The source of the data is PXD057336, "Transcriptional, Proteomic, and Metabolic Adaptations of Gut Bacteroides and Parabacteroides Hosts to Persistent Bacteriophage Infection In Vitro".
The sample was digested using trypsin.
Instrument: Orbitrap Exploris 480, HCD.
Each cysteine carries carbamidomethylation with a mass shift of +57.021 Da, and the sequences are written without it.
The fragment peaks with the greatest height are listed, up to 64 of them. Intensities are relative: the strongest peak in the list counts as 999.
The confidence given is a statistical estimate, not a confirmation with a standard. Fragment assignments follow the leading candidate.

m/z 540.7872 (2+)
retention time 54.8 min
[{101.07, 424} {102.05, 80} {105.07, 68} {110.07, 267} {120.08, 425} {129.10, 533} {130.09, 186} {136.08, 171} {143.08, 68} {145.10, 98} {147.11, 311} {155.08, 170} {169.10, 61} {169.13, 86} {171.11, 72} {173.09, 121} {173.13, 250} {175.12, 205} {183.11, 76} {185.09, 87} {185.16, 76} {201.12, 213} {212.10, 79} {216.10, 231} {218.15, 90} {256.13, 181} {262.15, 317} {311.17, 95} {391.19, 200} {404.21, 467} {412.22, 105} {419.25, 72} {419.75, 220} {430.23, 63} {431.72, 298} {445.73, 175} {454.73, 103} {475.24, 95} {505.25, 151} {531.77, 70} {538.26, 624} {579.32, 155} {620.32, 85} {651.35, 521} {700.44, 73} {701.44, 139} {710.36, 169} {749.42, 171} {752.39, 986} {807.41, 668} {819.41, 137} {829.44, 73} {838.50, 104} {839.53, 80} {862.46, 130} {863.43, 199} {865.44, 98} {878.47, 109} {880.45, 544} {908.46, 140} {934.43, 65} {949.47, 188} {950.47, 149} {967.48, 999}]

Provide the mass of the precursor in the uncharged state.
The calculation (m/z − 1.00728) × 2 returns 1079.560 Da.

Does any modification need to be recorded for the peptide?
No, none.

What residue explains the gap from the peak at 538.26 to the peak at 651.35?
Between the peaks lies a gap of 113.09, matching leucine or isoleucine (L/I), for which the residue mass is 113.08.

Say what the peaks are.
175.12  y1
262.15  y2
391.19  y3
538.26  y4
651.35  y5
752.39  y6
880.45  y7
967.48  y8
201.12  b2
430.23  b4
863.43  y7-NH3
431.72  y7-H2O^2
949.47  y8-H2O
950.47  y8-NH3
475.24  y8-H2O^2
183.11  b2-H2O
311.17  b3-H2O
412.22  b4-H2O
173.13  a2
216.10  SQ internal
101.07  immonium Q
102.05  immonium E
120.08  immonium F

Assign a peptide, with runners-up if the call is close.
1. ISQTLFESR 0.99